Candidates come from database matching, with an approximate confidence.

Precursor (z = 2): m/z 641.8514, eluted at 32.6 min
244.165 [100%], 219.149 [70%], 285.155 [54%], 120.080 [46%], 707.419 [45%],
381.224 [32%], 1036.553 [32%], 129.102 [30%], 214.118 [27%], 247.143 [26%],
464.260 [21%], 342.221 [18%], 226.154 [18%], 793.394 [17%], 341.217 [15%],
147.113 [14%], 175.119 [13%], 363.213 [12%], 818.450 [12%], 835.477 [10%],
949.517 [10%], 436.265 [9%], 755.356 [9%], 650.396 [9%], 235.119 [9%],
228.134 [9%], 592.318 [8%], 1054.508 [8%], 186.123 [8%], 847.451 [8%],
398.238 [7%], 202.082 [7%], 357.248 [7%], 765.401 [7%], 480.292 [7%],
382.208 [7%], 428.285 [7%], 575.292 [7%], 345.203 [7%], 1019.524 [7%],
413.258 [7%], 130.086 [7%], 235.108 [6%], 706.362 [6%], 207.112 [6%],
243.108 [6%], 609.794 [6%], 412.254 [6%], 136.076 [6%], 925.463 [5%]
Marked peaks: y2 244.165; a2 219.149; immonium F 120.080; y7 707.419; y3 381.224; y10 1036.553; y1-H2O 129.102; b2 247.143; y2-H2O 226.154; y1 147.113; y3-H2O 363.213; y8-NH3 818.450; y8 835.477; y9 949.517; y6 650.396; int. HP 235.119; int. GGL 228.134; y11++ 592.318; int. SN 202.082; y4 480.292; y10-NH3 1019.524; y1-NH3 130.086; int. FS 235.108; int. FS-CO 207.112; int. NQ 243.108
Interpretation: VFSNQGGLVHPK
Reliability: 99%
Chemical formula: C58H91N17O16
Precursor error: +4.1 ppm
Explained intensity: 65%
Bonds covered: 10 of 11
From protein: Eukaryotic translation initiation factor 6 (EIF6, P56537)
Organism: Homo sapiens
Measured neutral mass: 1281.688 Da
Order not fixed by the main ion series: G7-L8

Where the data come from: The sample is from Homo sapiens. The sample: clinical group: histologically normal; time: fetal; material: liver; extract: basic reversed-phase peptide fractionation; method: basic reversed-phase fractionation, LTQ Orbitrap Elite; fraction: 34. Ion dissociation was performed by HCD.